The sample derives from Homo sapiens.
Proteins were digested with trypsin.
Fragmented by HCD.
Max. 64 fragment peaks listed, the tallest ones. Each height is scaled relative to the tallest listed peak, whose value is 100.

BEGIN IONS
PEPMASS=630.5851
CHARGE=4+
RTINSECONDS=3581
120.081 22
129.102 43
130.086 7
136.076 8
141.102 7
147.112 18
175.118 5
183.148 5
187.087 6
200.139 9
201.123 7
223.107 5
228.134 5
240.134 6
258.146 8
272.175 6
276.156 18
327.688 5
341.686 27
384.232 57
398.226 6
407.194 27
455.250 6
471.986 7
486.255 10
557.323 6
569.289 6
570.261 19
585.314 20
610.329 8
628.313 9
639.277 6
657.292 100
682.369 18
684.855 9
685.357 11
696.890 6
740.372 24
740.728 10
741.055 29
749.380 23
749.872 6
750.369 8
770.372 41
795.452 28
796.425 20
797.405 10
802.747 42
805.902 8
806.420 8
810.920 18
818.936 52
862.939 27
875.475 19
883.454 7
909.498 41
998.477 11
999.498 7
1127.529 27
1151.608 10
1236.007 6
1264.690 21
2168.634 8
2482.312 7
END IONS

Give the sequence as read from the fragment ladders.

The neutral mass of the precursor (m/z 630.5851, 4+) is 2518.311 Da.

y ladder as read from the C-terminus, with water plus a proton (19.018) as the base:
y1 147.112: +128.094 = K
y2 276.156: +129.044 = E
y3 407.194: +131.038 = M
y4 570.261: +163.067 = Y
y5 657.292: +87.031 = S
y6 770.372: +113.080 = L/I
y7 883.454: +113.082 = L/I
y8 998.477: +115.023 = D
y9 1127.529: +129.052 = E
Mass difference, last y ion to MH+: 1391.79 = an unassigned stretch

Start at 1.007 (a proton) and follow the b series from the N-terminus:
b? 585.314: +584.307 = an unassigned stretch
b? 682.369: +97.055 = P
b? 795.452: +113.083 = L/I
b? 909.498: +114.046 = N
b? 1151.608: +242.110 = possibly E + L/I, or N + Q
b? 1264.690: +113.082 = L/I

From b 1264.690, y 1127.529 and the neutral mass: 128.11 = K

These singly charged ions give only part of the sequence: <gap 584.307>PLN<gap 242.110>LKEDLLSYMEK. Each L may be isoleucine.

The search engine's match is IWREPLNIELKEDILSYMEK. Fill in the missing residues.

584.307: IWRE, 584.307 by calculation
242.110: IE, 242.127 by calculation
Whole peptide: calculated 2518.314 Da, measured 2518.311.

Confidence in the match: 0.99
Identified fragments:
- 129.102: y1-H2O
- 130.086: y1-NH3
- 136.076: immonium Y
- 147.112: y1
- 200.139: int(LN-CO)
- 201.123: int(LS)
- 228.134: int(LN)
- 258.146: y2-H2O
- 272.175: a2
- 276.156: y2
- 341.686: b5++
- 398.226: b6++
- 407.194: y3
- 455.250: b7++
- 486.255: int(LKED)
- 570.261: y4
- 585.314: b4
- 628.313: y10++
- 639.277: y5-H2O
- 657.292: y5
- 682.369: b5
- 684.855: y11++
- 685.357: y11++ 13C
- 696.890: b11++
- 740.372: y12-H2O++
- 740.728: y18+++
- 749.380: y12++
- 770.372: y6
- 795.452: b6
- 797.405: y13-NH3++
- 802.747: y19+++
- 818.936: b13++
- 862.939: y14++
- 875.475: b14++
- 883.454: y7
- 909.498: b7
- 998.477: y8
- 1127.529: y9
- 1151.608: b9
- 1264.690: b10